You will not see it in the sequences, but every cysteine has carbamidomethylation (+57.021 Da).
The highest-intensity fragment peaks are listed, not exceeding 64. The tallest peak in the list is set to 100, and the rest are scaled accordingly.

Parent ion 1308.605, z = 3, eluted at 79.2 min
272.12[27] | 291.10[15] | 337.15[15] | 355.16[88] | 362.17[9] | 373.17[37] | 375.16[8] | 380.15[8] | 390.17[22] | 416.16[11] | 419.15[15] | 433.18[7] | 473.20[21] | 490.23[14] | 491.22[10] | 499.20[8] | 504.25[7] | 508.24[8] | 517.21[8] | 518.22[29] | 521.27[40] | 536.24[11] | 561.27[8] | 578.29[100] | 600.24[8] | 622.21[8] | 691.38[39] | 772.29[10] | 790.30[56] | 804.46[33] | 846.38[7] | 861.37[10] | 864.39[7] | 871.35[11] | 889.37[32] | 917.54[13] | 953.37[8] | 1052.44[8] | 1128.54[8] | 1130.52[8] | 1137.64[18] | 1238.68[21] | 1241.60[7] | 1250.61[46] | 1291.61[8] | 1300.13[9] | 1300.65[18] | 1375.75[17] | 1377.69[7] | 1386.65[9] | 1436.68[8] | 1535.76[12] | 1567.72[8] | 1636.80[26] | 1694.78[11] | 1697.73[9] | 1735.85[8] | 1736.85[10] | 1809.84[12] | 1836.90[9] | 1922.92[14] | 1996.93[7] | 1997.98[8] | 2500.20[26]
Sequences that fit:
1. DGVTYPASCTTGDVPFGTTCTVTCHTGYILLGPYNK (0.99)
Molecular formula: C171H259N43O57S3; Explained intensity: 67%; Bonds covered: 20 of 35
Matched peaks:
y4: 521.27
y5: 578.29
y6: 691.38
y7: 804.46
y8: 917.54
y10: 1137.64
y11: 1238.68
y12: 1375.75
y13: 1535.76
y14: 1636.80
y15: 1735.85
y16: 1836.90
y17: 1996.93
y20^2+: 1128.54
y22: 2500.20
y22^2+: 1250.61
y23^2+: 1300.13
y26^2+: 1436.68
y31^2+: 1694.78
b3: 272.12
b4: 373.17
b5: 536.24
b10: 1052.44
y4-17: 504.25
y5-17: 561.27
y22-18^2+: 1241.60
y23-17^2+: 1291.61
b4-18: 355.16
b5-18: 518.22
a5: 508.24
int(TYP): 362.17
int(PASC): 416.16
int(PASCT): 517.21
y23^2+ 13C: 1300.65
y15 13C: 1736.85

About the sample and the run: The sample derives from Dreissena polymorpha. Digestion of the proteins employed trypsin. Instrument used: Q Exactive HF.